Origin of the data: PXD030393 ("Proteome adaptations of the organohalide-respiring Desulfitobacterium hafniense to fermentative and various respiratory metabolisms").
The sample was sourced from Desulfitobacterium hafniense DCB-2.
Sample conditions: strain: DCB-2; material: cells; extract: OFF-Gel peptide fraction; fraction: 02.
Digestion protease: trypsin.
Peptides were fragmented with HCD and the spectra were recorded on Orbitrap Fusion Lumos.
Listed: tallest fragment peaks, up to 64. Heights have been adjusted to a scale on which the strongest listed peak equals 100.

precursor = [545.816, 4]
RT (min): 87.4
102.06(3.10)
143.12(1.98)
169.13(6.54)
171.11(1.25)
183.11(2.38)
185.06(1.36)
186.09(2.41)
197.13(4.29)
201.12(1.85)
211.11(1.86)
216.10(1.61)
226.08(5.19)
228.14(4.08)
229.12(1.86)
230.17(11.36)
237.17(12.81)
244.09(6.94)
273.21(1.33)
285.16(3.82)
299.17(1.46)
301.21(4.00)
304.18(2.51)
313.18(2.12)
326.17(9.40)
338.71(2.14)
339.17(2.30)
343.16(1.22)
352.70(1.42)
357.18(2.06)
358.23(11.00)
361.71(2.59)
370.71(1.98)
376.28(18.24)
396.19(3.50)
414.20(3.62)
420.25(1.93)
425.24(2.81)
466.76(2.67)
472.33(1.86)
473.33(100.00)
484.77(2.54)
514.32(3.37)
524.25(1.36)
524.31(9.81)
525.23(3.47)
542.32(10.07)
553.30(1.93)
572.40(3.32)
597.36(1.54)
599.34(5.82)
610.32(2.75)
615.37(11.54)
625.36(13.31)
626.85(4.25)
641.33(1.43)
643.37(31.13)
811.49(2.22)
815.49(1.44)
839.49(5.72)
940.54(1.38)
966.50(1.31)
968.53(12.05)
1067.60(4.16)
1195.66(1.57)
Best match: [TMT6plex]-AGPSTPVEVQGLNEVPK[TMT6plex], 0.99
PTMs: a TMT 6/10/11-plex tag on the N-terminus and a TMT 6/10/11-plex tag on K17
Share of listed intensity explained: 88%
Bond coverage: 12 of 16
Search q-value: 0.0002
Ion assignments:
102.06 → imm. E
143.12 → int. GL-28
169.13 → int. PV-28
171.11 → int. GL
186.09 → int. QG
197.13 → int. PV
201.12 → int. VE-28
211.11 → int. VE-18
216.10 → int. NE-28
226.08 → int. NE-18
228.14 → int. VQ
229.12 → int. VE
230.17 → cleaved tag
237.17 → y2^2
244.09 → int. NE
273.21 → a1
285.16 → int. VQG
299.17 → int. QGL
301.21 → b1
326.17 → int. PVE
339.17 → int. EVQ-18
343.16 → int. NEV
357.18 → int. EVQ
358.23 → b2
376.28 → y1
414.20 → int. EVQG
425.24 → int. PVEV
473.33 → y2
514.32 → a4
524.31 → b4-18
542.32 → b4
553.30 → int. PVEVQ
572.40 → y3
610.32 → int. PVEVQG
615.37 → a5
625.36 → b5-18
643.37 → b5
811.49 → a7
815.49 → y5
839.49 → b7
940.54 → a8
968.53 → b8
1067.60 → b9
1195.66 → b10